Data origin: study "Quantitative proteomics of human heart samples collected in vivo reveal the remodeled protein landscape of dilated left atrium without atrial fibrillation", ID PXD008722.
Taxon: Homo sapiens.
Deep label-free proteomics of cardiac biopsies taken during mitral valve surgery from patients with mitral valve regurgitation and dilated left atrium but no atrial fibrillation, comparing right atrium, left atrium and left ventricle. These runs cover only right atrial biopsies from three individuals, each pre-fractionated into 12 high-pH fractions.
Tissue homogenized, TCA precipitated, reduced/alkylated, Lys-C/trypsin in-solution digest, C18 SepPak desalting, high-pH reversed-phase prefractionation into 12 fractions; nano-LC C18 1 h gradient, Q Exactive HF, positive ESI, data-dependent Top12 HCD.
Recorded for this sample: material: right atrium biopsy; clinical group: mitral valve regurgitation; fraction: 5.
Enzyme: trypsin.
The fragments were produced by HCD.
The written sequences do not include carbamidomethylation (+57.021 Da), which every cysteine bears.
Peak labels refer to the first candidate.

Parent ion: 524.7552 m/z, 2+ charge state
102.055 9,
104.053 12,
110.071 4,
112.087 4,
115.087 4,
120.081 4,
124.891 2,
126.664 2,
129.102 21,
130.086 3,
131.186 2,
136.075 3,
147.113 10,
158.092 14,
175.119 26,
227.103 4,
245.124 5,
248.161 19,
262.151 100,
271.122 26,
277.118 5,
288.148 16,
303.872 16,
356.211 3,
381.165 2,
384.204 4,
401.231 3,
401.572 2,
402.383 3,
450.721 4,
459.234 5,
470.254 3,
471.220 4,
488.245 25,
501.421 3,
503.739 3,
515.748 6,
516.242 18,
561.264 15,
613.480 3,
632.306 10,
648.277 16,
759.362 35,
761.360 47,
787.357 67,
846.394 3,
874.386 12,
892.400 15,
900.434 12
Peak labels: Imm-E = 102.055, Imm-M = 104.053, Imm-R-NH3 = 112.087, y1-NH3 = 158.092, y1 = 175.119, internal PE = 227.103, y2-NH3 = 245.124, y2 = 262.151, b2-NH3 = 271.122, b2 = 288.148, b3-NH3 = 384.204, b3 = 401.231, y7-NH3++ = 450.721, y7++ = 459.234, y4-NH3 = 471.220, y4 = 488.245, prec-H2O++ = 515.748, prec-NH3++ = 516.242, b4 = 561.264, y5 = 648.277, a6 = 759.362, y6 = 761.360, b6 = 787.357, a7 = 846.394, b7 = 874.386, y7-NH3 = 900.434
Putative peptide: MRLCPESR
Certainty: very high
Elemental formula: C41H73N15O13S2
Precursor error: +0.5 ppm
Explained intensity: 78%
Bond coverage: 6 of 7
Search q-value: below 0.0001
Source protein: Tight junction protein 1 (TJP1, Q07157)
Protein positions: 741-748
Taxon: Homo sapiens
Observed mass: 1047.496 Da